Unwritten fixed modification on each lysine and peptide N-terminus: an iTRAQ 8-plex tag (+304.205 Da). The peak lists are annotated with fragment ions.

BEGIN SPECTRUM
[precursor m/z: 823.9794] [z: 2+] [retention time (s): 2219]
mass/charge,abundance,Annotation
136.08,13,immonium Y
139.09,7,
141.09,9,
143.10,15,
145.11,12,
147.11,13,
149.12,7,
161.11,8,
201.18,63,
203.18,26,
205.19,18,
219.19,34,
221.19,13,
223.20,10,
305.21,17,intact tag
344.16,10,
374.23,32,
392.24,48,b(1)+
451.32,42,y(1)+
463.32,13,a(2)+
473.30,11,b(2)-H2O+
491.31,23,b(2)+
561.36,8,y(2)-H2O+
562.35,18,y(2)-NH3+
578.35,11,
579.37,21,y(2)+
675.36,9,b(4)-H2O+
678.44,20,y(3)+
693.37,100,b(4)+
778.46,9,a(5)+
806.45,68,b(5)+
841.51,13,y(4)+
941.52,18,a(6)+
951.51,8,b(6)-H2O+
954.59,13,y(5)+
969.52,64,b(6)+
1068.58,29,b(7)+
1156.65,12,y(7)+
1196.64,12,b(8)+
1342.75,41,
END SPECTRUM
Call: SVSDLYVQK
Confidence in the match: almost certain, 99%
Modified residues: only the fixed ones
Chemical formula: C60[13C]14H123N17[15N]2O22
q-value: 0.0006
Organism: Bos taurus
Neutral mass: 1645.944 Da
Order taken from the database: S3-D4

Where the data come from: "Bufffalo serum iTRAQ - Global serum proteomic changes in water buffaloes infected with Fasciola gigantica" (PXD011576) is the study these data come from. organism=Bos taurus. Sample conditions: material: serum; extract: abundant protein depletion (ProteoMiner), tryptic peptides. Enzyme: trypsin. Instrument = LTQ Orbitrap; fragmentation = HCD.